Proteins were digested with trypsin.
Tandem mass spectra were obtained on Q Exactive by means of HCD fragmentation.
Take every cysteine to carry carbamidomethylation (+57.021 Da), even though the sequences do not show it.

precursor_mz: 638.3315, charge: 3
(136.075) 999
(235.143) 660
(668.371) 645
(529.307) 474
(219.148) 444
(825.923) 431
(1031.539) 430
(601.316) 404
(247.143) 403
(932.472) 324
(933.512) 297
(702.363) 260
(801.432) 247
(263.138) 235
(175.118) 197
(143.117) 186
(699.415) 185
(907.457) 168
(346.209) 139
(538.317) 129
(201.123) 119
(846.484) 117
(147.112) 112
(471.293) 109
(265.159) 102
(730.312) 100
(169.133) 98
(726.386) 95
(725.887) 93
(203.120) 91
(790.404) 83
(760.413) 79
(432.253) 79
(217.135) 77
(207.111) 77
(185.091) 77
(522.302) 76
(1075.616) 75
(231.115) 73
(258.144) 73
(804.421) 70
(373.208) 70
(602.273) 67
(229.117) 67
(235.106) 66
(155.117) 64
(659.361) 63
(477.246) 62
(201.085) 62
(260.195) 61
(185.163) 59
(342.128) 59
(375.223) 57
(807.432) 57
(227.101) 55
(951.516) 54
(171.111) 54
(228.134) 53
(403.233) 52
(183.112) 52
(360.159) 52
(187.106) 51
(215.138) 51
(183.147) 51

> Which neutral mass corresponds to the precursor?
Multiplying (m/z − 1.00728) by 3 gives a neutral mass of 1911.973 Da.

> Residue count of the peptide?
Peptide length = 17 residues.

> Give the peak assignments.
- 136.08: Y immonium
- 143.12: int(GL-CO)
- 171.11: int(GL)
- 175.12: y1
- 183.11: int(SI-H2O)
- 185.09: int(PS)
- 201.09: int(AE)
- 201.12: int(SI)
- 207.11: int(YA-CO)
- 235.11: int(YA)
- 235.14: a2
- 258.14: int(SIG)
- 263.14: b2
- 265.16: y5(2+)
- 342.13: int(EDP)
- 403.23: int(PYK(+14.02))
- 432.25: y4
- 529.31: y5
- 538.32: y10(2+)
- 659.36: y12-H2O(2+)
- 668.37: y12(2+)
- 699.42: y7
- 725.89: y13(2+)
- 726.39: y13(2+) iso1
- 790.40: y14(2+)
- 825.92: y15(2+)
- 846.48: y8
- 907.46: y16(2+)
- 933.51: y9
- 1075.62: y10

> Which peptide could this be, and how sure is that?
* VYAEDPYK(+14.02)SFGLPSIGR | 90%